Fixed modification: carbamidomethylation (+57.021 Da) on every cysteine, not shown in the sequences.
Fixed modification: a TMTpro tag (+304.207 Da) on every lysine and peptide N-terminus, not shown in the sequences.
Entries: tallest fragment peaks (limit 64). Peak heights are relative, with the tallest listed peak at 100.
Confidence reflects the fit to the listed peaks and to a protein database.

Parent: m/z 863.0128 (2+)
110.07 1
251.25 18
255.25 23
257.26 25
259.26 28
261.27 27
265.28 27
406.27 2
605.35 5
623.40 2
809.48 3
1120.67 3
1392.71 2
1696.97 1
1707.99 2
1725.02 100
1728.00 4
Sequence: TAQPTLWTAK
Certainty: fairly high, 90%
Chemical formula: C67[13C]14H131N15[15N]4O21
Monoisotopic mass: 1724.0118 Da
Intensity explained: 42%
Backbone bonds with an ion: 4 of 9
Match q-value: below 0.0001
Order not fixed by the main ion series: A2-Q3, P4-L6, T8-K10
Fragment annotation:
mz,ion
1725.02,precursor
605.35,b3
1120.67,y7
809.48,y4
406.27,b1
623.40,y3

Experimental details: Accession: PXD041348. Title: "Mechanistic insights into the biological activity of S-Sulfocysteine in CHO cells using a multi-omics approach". The biological source of the sample is Cricetulus griseus. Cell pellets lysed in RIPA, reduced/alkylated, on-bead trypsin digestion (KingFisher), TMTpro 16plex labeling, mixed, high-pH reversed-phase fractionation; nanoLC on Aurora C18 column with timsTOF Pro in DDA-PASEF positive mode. The proteins underwent trypsin digestion. Instrument of acquisition: timsTOF Pro.